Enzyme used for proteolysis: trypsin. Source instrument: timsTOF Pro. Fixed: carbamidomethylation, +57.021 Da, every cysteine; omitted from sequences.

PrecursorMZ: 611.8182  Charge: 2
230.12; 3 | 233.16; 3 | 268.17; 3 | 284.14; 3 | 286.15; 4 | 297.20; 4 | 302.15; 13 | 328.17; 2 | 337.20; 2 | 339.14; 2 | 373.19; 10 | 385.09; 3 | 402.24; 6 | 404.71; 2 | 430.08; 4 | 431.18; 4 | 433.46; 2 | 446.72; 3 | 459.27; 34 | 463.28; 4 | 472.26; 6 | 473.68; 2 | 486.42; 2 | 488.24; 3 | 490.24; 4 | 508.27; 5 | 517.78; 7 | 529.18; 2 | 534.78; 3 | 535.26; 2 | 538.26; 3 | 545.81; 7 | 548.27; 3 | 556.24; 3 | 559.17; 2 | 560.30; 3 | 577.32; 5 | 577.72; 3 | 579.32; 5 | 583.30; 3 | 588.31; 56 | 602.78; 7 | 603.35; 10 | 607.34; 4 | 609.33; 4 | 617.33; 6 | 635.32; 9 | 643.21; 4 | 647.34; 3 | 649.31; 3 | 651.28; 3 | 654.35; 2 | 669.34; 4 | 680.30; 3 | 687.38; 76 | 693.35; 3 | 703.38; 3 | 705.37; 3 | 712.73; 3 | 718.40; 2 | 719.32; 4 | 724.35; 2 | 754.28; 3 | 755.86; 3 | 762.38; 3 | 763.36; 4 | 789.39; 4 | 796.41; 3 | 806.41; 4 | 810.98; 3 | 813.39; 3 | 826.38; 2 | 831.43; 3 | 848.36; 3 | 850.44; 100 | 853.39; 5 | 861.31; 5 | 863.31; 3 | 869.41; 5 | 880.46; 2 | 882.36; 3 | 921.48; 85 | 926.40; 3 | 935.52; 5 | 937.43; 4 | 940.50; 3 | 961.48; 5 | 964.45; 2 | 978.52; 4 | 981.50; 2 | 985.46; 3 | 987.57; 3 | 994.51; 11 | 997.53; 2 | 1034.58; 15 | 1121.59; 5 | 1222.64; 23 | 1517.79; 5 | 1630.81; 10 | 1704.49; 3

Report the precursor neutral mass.
1221.622 Da, calculated as (m/z − 1.00728) × 2.

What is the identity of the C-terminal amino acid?
R (arginine).

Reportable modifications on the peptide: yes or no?
The answer is no.

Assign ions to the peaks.
402.24	y3 +VQR
459.27	y4 +G
588.31	y5 +E
687.38	y6 +V
850.44	y7 +Y
921.48	y8 +A
1034.58	y9 +L
517.78	y9^2+
583.30	y10^2+ +M
302.15	b3 +GML
373.19	b4 +A
635.32	b6 +YV
286.15	y2-NH3
284.14	b3-H2O

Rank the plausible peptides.
GMLAYVEGVQR
Conf.: 99%

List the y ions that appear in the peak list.
y3, y4, y5, y6, y7, y8, y9 and y10.

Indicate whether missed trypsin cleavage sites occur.
Missed cleavages: none.

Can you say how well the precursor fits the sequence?
A theoretical m/z of 611.8161 puts the error at +3.5 ppm.

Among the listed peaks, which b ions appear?
b3, b4 and b6.